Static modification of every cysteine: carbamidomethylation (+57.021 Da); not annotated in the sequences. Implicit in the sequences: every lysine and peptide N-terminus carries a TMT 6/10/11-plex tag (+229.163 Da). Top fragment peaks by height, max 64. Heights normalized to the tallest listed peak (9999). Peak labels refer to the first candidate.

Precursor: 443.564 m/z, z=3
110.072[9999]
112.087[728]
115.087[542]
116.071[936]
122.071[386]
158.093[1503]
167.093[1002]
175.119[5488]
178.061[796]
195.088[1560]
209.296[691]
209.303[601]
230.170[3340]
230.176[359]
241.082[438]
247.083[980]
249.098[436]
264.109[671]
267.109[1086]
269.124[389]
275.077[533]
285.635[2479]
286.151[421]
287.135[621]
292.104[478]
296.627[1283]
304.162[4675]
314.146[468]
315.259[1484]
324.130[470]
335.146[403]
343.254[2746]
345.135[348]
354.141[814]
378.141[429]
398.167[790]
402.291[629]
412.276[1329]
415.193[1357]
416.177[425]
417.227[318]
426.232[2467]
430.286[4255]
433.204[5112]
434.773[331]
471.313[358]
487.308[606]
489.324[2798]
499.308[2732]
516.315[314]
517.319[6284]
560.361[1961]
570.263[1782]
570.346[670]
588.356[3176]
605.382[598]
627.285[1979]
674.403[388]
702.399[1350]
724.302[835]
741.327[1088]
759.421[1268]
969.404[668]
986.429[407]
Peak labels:
imm. H 110.07
b3 517.32
y1 175.12
y3 433.20
y2 304.16
b2 430.29
intact tag 230.17
b4 588.36
a3 489.32
b1 343.25
b3-18 499.31
y4^2 285.64
y5 627.29
a4 560.36
y4 570.26
GH internal 195.09
y1-17 158.09
a1 315.26
y3-18 415.19
b5 702.40
b2-18 412.28
b6 759.42
y6 741.33
HE internal 267.11
GH-28 internal 167.09
y6-17 724.30
imm. R-17 112.09
b4-18 570.35
y9-17 969.40
a2 402.29
y2-17 287.14
GHE internal 324.13
y5^2 314.15
HE-18 internal 249.10
y3-17 416.18
y2-18 286.15
y9 986.43
a5 674.40
Peptide: LSSANGHEER (secure)
Matched intensity: 82%
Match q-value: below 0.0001
Taxon: Homo sapiens
Residues whose order the peaks leave open: none

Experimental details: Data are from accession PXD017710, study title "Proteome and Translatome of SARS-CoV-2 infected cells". This one is from Homo sapiens. Recorded for this sample: run type: fraction series; material: cells; fraction: 7. enzyme=trypsin. Which instrument and fragmentation? Q Exactive HF and HCD.